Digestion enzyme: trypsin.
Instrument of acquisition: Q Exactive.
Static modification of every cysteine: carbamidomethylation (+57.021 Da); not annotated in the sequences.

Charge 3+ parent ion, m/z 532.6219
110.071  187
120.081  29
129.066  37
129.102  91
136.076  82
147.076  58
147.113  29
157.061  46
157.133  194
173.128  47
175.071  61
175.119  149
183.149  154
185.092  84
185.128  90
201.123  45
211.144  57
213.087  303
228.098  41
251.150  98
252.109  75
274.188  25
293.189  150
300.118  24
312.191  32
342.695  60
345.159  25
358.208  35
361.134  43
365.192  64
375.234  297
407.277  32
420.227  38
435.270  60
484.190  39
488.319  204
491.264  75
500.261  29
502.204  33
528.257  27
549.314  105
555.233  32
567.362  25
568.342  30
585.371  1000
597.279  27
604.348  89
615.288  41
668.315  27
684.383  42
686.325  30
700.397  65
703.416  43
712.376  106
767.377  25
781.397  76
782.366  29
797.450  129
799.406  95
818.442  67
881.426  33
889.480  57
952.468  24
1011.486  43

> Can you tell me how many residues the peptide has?
A total of 14 residues.

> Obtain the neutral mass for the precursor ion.
Subtract 1.00728 from the m/z and multiply the result by 3: 1594.844 Da.

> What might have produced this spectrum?
* AILHNYSPDPITVR [0.99]

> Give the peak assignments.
{"y5": 585.371, "internal-PD": 213.087, "y3": 375.234, "y4": 488.319, "a2": 157.133, "Imm-H": 110.071, "internal-PI-CO": 183.149, "y5^2": 293.189, "y1": 175.119, "y7": 797.450, "b6": 712.376, "b5": 549.314, "internal-LH": 251.150, "b7": 799.406, "b2": 185.128, "internal-SP": 185.092, "Imm-Y": 136.076, "b7-H2O": 781.397, "internal-HN": 252.109, "y6": 700.397, "internal-LHN": 365.192, "b4": 435.270, "internal-PI": 211.144, "internal-TV-CO": 173.128, "internal-TV": 201.123, "b9": 1011.486, "a6": 684.383, "y3-NH3": 358.208, "internal-HNYS": 502.204, "a4": 407.277, "internal-PIT": 312.191, "y5-NH3": 568.342, "internal-LHNY": 528.257, "y2": 274.188, "y5-H2O": 567.362, "internal-SPD": 300.118}
Likely interfering peptide: SSADVIACLK, 2+, precursor 532.28. Ions: y1 147.113, b2 175.071, b4 361.134, y3 420.227, y4 491.264, y5 604.348, y6 703.416, y7 818.442, y8 889.480